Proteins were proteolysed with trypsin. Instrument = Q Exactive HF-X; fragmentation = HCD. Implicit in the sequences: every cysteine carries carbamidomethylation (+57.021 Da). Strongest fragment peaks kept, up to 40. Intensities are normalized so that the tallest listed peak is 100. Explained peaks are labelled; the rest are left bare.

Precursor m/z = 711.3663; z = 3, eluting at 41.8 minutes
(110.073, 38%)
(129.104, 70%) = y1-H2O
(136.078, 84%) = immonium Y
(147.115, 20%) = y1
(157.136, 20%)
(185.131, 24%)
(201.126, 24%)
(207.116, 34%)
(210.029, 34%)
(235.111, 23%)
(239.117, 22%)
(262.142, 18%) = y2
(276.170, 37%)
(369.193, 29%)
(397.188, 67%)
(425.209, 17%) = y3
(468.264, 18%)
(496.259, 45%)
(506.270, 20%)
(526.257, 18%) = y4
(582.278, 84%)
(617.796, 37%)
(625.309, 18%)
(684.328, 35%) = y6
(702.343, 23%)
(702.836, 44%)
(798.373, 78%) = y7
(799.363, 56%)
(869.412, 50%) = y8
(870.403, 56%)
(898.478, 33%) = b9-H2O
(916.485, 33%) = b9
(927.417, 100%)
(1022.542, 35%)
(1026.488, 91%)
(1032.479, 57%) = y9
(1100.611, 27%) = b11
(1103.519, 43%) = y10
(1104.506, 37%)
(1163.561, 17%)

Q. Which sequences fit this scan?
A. VKQGDTLSSIAYANGTTYDK
Posterior probability: 99%
Alternative assignments: none

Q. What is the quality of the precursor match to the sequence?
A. Compared with the calculated m/z (711.3551), the error amounts to +15.8 ppm.

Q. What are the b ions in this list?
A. b9 and b11.

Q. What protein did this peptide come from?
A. Peptidoglycan hydrolase (BTBSAS_20194, A0A2X0QIA0, Brochothrix thermosphacta), residues 373 to 392 (shared; other genes: 1).

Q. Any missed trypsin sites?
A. The enzyme failed to cut after K2, giving a count of 1.